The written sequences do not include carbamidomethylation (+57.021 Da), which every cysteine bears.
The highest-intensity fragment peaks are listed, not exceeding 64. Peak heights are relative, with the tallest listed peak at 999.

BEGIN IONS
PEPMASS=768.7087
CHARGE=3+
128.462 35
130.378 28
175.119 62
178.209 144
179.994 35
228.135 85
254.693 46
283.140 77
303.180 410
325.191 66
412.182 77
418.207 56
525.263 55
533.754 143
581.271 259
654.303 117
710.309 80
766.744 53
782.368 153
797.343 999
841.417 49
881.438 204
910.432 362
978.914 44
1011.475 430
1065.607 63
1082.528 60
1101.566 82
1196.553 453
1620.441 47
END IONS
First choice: GGLPANELEQVNATLSEYDQR, probability 99%
Modified residues: none
Chemical formula: C97H154N28O37
Error: +0.6 ppm
Share of listed intensity explained: 77%
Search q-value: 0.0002
Measured neutral mass: 2303.104 Da
Residues the ladder does not order: G1-L3, A5-E9, Q10-V11
Annotation:
y(6): 797.34
y(10): 1196.55
y(8): 1011.48
y(2): 303.18
y(7): 910.43
y(4): 581.27
b(9): 881.44
b(3): 228.14
y(5): 710.31
internal PAN: 283.14
internal PANE: 412.18
b(4): 325.19
y(1): 175.12
y(9): 1082.53
y(3): 418.21

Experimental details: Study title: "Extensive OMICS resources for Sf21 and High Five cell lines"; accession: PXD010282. Species in the dataset: Spodoptera frugiperda and Trichoplusia ni. Conditions of this sample: strain: High Five; material: cells; extract: tryptic peptides, high pH reversed-phase prefractionated; method: MaxQuant Andromeda peak list, HCD FTMS. Enzymatic digestion was performed using trypsin. Where isotope peaks gave a fragment's charge, it was converted to its singly charged m/z.